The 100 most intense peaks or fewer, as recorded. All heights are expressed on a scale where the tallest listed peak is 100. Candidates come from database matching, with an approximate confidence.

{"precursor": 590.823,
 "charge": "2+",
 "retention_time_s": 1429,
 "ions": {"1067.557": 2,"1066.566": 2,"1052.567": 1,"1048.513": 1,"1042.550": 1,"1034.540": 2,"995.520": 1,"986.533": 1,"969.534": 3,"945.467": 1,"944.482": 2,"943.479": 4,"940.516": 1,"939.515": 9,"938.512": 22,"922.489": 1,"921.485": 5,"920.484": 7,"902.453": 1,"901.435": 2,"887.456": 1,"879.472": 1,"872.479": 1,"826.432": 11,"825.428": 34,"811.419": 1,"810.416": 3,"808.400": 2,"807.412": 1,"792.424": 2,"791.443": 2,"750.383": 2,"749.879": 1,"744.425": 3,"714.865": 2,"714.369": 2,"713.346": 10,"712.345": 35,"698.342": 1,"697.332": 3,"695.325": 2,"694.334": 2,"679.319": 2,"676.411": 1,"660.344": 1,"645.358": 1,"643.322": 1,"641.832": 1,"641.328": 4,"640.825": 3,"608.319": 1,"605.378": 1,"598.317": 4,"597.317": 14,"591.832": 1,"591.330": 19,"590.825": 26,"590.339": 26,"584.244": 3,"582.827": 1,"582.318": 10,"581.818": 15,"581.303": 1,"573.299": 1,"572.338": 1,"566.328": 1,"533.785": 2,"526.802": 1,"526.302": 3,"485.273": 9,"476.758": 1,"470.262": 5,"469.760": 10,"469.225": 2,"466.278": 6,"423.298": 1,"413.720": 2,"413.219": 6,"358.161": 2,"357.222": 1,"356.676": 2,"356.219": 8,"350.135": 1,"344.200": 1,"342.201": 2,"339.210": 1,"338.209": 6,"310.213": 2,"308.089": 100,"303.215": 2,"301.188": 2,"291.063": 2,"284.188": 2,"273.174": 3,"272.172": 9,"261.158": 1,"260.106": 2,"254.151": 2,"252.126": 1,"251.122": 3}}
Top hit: ELLLDMYRK
Confidence in the match: almost certain, 99%
Lower-ranked matches: none close
Modifications: none; Chemical formula: C53H89N13O15S; Share of listed intensity explained: 51%; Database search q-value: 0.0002; Protein match: Pyruvate dehydrogenase E1 component subunit alpha (pdhA, A0AAE6FZ56); Protein positions: 24-32; Order not shown by the fragments: none
Peak identities: y2 303.22; y3 466.28; y4 597.32; y5 712.35; y5++ 356.68; y6 825.43; y6++ 413.22; y7 938.51; y7++ 469.76; y8++ 526.30; b3 356.22; b8 1034.54; y5-H2O 694.33; y5-NH3 695.33; y6-H2O 807.41; y6-NH3 808.40; b3-H2O 338.21; parent-H2O++ 581.82; parent++ 590.83; internal LLD 342.20; b3-H2O M+1 339.21; b3 M+1 357.22; y6++ M+1 413.72; y7++ M+1 470.26; y8++ M+1 526.80; parent-H2O++ M+1 582.32; parent++ M+1 591.33; parent++ M+2 591.83; y4 M+1 598.32; y5 M+1 713.35; y6 M+1 826.43; y7 M+1 939.52; y7 M+2 940.52

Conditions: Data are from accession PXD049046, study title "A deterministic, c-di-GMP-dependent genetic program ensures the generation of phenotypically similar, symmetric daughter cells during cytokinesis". This one is from Myxococcus xanthus. Recorded for this sample: material: cells; treatment: biotin 100 µM and cephalexin 35 µg/ml; time: 4 h; medium: 1% CTT liquid medium; extract: streptavidin enrichment of biotinylated proteins, on-bead tryptic digest. The digest was prepared with trypsin. Fragmentation was carried out by HCD, with Orbitrap Exploris 480 as the instrument.